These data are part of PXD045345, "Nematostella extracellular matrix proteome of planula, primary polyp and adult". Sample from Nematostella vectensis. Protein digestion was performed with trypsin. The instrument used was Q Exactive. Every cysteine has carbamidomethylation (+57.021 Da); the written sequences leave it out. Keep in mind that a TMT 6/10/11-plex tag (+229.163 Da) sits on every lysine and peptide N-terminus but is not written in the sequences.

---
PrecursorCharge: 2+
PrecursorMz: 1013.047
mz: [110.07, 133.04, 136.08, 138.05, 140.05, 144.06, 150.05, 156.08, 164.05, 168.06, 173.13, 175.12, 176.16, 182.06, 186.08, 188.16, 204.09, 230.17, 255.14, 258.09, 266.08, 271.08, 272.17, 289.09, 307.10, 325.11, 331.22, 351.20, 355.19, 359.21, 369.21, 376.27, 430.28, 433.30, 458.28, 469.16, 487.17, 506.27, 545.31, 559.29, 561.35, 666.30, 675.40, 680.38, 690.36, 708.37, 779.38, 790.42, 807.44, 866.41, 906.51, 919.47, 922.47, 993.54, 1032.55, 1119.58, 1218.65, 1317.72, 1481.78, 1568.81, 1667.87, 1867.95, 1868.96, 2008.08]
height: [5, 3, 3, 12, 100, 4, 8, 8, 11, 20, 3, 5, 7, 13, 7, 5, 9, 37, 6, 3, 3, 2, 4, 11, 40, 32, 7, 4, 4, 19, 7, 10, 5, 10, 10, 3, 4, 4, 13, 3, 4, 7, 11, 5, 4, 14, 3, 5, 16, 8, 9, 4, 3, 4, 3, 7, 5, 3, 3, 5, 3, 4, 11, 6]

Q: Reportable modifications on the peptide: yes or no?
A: No, none.

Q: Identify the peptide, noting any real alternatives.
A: EVSYVVSLEDNQGK (confidence 0.99)

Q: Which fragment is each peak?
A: 230.17 [tag ion], 359.21 [b1], 807.44 [b5], 708.37 [b4], 545.31 [b3], 675.40 [y4], 458.28 [b2], 433.30 [y2], 376.27 [y1], 906.51 [b6], 1119.58 [y8], 331.22 [a1], 1218.65 [y9], 430.28 [a2], 680.38 [a4], 790.42 [y5], 561.35 [y3], 993.54 [b7], 919.47 [y6], 690.36 [b4-H2O], 1032.55 [y7], 136.08 [immonium Y], 1317.72 [y10]

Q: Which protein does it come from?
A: HEPN domain-containing protein (NEMVEDRAFT_v1g199235, A7RMC3), residues 2589 to 2602 (other genes whose proteins hold it: 3).

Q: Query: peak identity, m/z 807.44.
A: The ion observed at m/z 807.44 is b5. It represents the first 5 residues (EVSYV), charge 1+.

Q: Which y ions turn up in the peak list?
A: y1, y2, y3, y4, y5, y6, y7, y8, y9 and y10.

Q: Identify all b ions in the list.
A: b1, b2, b3, b4, b5, b6 and b7.